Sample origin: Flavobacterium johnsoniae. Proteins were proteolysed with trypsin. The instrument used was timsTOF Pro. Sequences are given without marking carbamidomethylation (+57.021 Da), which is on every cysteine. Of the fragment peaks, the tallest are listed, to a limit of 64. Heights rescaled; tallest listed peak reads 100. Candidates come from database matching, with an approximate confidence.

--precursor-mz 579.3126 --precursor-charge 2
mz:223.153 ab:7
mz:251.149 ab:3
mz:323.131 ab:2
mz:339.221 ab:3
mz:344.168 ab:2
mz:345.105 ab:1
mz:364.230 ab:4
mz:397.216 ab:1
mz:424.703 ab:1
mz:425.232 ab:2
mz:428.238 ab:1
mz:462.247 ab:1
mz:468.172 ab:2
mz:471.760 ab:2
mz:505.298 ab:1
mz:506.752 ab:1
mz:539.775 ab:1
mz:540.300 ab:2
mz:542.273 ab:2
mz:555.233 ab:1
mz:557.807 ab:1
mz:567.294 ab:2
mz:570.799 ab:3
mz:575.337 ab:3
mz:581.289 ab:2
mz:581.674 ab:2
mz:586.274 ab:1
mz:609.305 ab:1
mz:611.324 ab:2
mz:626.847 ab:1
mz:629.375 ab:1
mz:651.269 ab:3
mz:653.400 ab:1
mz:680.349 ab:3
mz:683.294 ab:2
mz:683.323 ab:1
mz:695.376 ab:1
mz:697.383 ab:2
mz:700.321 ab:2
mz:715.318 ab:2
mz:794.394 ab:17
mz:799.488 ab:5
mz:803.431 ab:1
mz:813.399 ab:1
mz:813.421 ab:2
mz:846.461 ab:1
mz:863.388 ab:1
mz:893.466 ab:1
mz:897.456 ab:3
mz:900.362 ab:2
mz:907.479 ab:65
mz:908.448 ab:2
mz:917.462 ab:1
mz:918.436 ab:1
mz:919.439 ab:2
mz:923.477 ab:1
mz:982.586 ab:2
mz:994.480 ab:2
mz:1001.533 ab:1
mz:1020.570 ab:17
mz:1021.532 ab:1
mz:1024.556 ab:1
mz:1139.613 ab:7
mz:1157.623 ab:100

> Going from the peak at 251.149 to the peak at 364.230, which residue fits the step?
The gap equals 113.081 and corresponds to leucine or isoleucine (L/I), which has a residue mass of 113.084.

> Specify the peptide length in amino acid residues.
Residue count: 9.

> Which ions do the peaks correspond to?
223.153,a2
251.149,b2
344.168,y2-NH3
364.230,b3
462.247,y3
570.799,precursor-NH3(2+)
609.305,y4
680.349,y5
794.394,y6
907.479,y7
1020.570,y8
1157.623,precursor

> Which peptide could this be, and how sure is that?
{"HILNAFTWR": "99%"}